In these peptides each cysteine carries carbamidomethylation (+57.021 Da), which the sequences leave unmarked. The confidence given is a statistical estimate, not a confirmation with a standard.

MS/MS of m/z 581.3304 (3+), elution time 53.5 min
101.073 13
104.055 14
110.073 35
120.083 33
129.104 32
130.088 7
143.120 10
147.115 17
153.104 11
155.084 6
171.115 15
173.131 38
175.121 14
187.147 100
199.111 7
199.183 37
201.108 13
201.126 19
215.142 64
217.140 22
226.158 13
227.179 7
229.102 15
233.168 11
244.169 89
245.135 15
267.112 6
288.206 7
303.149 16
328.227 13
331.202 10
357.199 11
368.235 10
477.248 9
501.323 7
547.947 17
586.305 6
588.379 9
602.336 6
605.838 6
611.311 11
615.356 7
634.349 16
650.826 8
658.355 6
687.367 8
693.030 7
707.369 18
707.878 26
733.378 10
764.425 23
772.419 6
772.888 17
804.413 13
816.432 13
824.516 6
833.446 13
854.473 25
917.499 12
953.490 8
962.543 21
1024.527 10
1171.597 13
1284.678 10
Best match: TLLFGPMKPVGLEDPK (probable, 90%)
PTMs: none
Elemental formula: C81H132N18O22S
Theoretical neutral mass: 1740.9484 Da
Precursor error: +12.0 ppm
Matched intensity: 46%
Protein: Methylenetetrahydrofolate--tRNA-(uracil-5-)-methyltransferase TrmFO (trmFO, A0AAW9K9R8)
Peaks accounted for: 147.12 -> y1, 244.17 -> y2, 658.36 -> y6, 854.47 -> y8, 605.84 -> y11++, 634.35 -> y12++, 707.88 -> y13++, 764.43 -> y14++, 215.14 -> b2, 328.23 -> b3, 129.10 -> y1-H2O, 130.09 -> y1-NH3, 226.16 -> y2-H2O, 187.15 -> a2, 357.20 -> int PMK, 611.31 -> int PVGLED, 104.06 -> immonium M, 120.08 -> immonium F
Apparently also in the isolation window: TPMLEAFHEADNVLR, charge 3, m/z 581.63; its peaks: 175.12 -> y1, 199.11 -> b2, 288.21 -> y2, 501.32 -> y4, 816.43 -> y7, 953.49 -> y8, 1171.60 -> y10

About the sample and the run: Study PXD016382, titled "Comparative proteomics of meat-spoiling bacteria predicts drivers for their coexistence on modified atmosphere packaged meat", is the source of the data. Recorded for this sample: material: bacterial cells; medium: meat simulation medium; time: exponential growth phase. For digestion, trypsin was used. For these measurements the instrument was Q Exactive HF-X and fragmentation was done by HCD.